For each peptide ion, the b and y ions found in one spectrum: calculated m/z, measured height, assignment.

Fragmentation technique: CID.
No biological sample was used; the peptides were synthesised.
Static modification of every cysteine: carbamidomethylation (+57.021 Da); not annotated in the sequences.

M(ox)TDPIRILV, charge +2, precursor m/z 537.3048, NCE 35
```
* 231.170  6 y2
* 249.090  10 b2
* 307.223  1 y5++
* 344.254  2 y3
* 355.750  1 y6++
* 364.117  9 b3
* 365.681  2 b6++
* 413.263  5 y7++
* 422.223  39 b7++
* 461.170  1 b4
* 478.765  100 b8++
* 500.355  5 y4
* 574.254  2 b5
* 613.440  1 y5
* 710.492  26 y6
* 730.355  8 b6
* 825.519  10 y7
* 843.439  25 b7
* 926.567  1 y8
* 956.523  9 b8
```

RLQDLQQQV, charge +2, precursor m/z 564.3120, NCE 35
```
* 246.145  8 y2
* 257.143  6 b4++
* 270.192  2 b2
* 313.685  2 b5++
* 374.203  10 y3
* 377.714  6 b6++
* 398.251  13 b3
* 441.743  21 b7++
* 502.262  9 y4
* 505.773  100 b8++
* 513.278  6 b4
* 615.346  2 y5
* 626.362  30 b5
* 730.373  4 y6
* 754.421  45 b6
* 858.432  1 y7
* 882.479  25 b7
* 971.516  1 y8
* 1010.538  1 b8
```

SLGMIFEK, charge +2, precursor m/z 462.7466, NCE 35
```
* 147.113  1 y1
* 201.123  21 b2
* 258.145  3 b3
* 268.658  1 y4++
* 276.155  1 y2
* 334.178  1 y5++
* 362.689  1 y6++
* 389.185  3 b4
* 419.231  3 y7++
* 423.224  5 y3
* 502.269  2 b5
* 536.308  8 y4
* 649.338  1 b6
* 667.348  3 y5
* 724.370  100 y6
* 778.380  3 b7
* 837.454  1 y7
```

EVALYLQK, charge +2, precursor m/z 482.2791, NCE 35
```
* 147.113  1 y1
* 229.118  3 b2
* 275.171  2 y2
* 276.163  1 y4++
* 300.155  1 b3
* 332.705  1 y5++
* 368.224  9 y6++
* 388.255  20 y3
* 413.239  1 b4
* 417.758  1 y7++
* 551.319  100 y4
* 576.303  1 b5
* 664.403  7 y5
* 689.387  1 b6
* 735.440  15 y6
* 817.445  1 b7
* 834.508  1 y7
```

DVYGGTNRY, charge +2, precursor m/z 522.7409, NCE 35
```
* 182.081  6 y1
* 215.103  12 b2
* 334.162  2 y6++
* 338.182  1 y2
* 378.166  15 b3
* 415.693  100 y7++
* 432.204  14 b8++
* 435.187  10 b4
* 452.225  5 y3
* 492.209  5 b5
* 553.273  5 y4
* 593.257  5 b6
* 610.294  14 y5
* 667.316  38 y6
* 707.299  1 b7
* 830.379  48 y7
* 863.401  8 b8
```

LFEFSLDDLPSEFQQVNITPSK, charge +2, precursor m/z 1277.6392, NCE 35
```
* 390.202  1 b3
* 432.245  9 y4
* 537.271  1 b4
* 545.329  1 y5
* 624.303  1 b5
* 659.372  10 y6
* 689.354  1 y12++
* 737.387  2 b6
* 758.441  4 y7
* 794.422  1 y14++
* 852.414  3 b7
* 886.499  4 y8
* 965.991  1 y17++
* 967.441  8 b8
* 1009.507  1 y18++
* 1014.558  6 y9
* 1080.525  17 b9
* 1083.042  3 y19++
* 1161.626  12 y10
* 1177.578  1 b10
* 1264.610  1 b11
* 1290.669  2 y11
* 1377.701  4 y12
* 1393.652  3 b12
* 1474.754  100 y13
* 1540.721  2 b13
* 1587.838  11 y14
* 1668.779  2 b14
* 1702.865  7 y15
* 1796.838  2 b15
* 1817.892  7 y16
* 1895.906  5 b16
* 1930.976  2 y17
```

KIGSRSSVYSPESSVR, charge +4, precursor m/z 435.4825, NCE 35
```
* 175.119  1 y1
* 181.113  1 y3++
* 181.452  1 b5+++
* 210.462  1 b6+++
* 224.629  7 y4++
* 239.473  1 b7+++
* 242.186  1 b2
* 271.674  1 b5++
* 272.496  1 b8+++
* 274.187  3 y2
* 289.151  1 y5++
* 299.208  6 b3
* 315.190  1 b6++
* 326.850  1 b9+++
* 337.677  41 y6++
* 355.861  12 b10+++
* 361.219  7 y3
* 381.193  2 y7++
* 388.212  6 b11+++
* 408.240  5 b8++
* 431.226  1 b12+++
* 448.251  43 y4
* 451.897  1 y12+++
* 460.237  10 b13+++
* 462.725  1 y8++
* 480.907  1 y13+++
* 489.772  23 b9++
* 499.915  1 y14+++
* 512.259  1 y9++
* 522.270  1 b15+++
* 533.288  100 b10++
* 537.609  4 y15+++
* 542.341  1 b5
* 577.294  4 y5
* 581.814  10 b11++
* 599.291  1 y11++
* 629.373  1 b6
* 646.336  13 b12++
* 674.347  3 y6
* 677.341  1 y12++
* 689.852  1 b13++
* 716.405  1 b7
* 733.368  1 b14++
* 749.368  1 y14++
* 761.379  1 y7
* 815.473  1 b8
* 924.442  1 y8
```